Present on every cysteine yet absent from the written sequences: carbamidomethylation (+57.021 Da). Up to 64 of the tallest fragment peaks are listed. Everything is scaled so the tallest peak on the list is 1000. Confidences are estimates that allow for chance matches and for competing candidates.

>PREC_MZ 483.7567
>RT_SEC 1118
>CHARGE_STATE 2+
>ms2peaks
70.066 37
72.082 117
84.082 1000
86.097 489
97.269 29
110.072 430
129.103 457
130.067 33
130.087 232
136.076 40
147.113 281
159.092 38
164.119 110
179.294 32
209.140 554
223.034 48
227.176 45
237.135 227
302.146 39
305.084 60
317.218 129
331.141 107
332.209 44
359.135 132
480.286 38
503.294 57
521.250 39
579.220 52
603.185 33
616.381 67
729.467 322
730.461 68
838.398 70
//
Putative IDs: none found
Precursor neutral mass: 965.499 Da

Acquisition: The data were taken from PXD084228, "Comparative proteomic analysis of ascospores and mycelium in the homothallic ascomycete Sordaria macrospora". The sample analysed here came from Sordaria macrospora. Recorded for this sample: genotype: wild type; medium: SWG medium. Cleavage enzyme: trypsin. The peptide ions were fragmented by HCD; the mass spectrometer was Q Exactive HF.